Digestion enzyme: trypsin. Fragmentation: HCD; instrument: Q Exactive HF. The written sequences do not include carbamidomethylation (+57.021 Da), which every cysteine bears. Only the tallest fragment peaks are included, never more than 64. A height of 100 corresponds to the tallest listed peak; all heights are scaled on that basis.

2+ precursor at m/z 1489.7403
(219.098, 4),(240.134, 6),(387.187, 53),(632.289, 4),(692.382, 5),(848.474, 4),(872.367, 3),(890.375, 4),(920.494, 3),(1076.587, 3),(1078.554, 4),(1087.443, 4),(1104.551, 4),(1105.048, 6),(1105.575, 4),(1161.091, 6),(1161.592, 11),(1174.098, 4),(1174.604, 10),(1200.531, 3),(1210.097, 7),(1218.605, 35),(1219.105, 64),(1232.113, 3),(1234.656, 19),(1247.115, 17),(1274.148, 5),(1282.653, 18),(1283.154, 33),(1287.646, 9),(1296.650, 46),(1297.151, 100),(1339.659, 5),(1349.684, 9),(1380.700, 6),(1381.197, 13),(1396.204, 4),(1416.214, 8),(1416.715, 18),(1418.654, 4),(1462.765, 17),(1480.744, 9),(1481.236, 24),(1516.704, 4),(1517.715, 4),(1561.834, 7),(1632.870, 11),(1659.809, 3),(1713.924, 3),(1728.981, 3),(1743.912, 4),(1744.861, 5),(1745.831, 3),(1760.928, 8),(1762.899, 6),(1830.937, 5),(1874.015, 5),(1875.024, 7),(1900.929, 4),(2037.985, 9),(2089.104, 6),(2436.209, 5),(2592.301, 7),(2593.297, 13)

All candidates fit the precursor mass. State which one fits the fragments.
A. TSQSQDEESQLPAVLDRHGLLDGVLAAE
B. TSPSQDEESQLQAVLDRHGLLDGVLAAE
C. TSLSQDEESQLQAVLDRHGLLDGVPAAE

It's C: TSLSQDEESQLQAVLDRHGLLDGVPAAE. b and y ions matched to peaks: 3 for A, 3 for B and 26 for C.

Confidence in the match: 99%
Assignments:
b24^2 isotope: 1297.151
b22^2 isotope: 1219.105
y4: 387.187
b24^2: 1296.650
b22^2: 1218.605
precursor-17^2: 1481.236
y12: 1234.656
b27^2 isotope: 1416.715
b23^2: 1247.115
y14: 1462.765
b24 isotope: 2593.297
b26^2 isotope: 1381.197
y16: 1632.870
b21^2 isotope: 1161.592
y22^2 isotope: 1174.604
y13: 1349.684
b24-18^2: 1287.646
precursor-18^2: 1480.744
b18: 2037.985
b27^2: 1416.214
y17: 1760.928
y15: 1561.834
y18 isotope: 1875.024
b24: 2592.301
b22-17^2: 1210.097
y20: 2089.104
b20^2 isotope: 1105.048
int(PAA): 240.134
b26^2: 1380.700
b21^2: 1161.091
b22: 2436.209
y18: 1874.015
b8: 890.375
y22^2: 1174.098
b17: 1900.929
b6: 632.289
y17-17: 1743.912
y2: 219.098
y11: 1078.554
b14 isotope: 1517.715
b14: 1516.704
b20^2: 1104.551
b8-18: 872.367
b11-18: 1200.531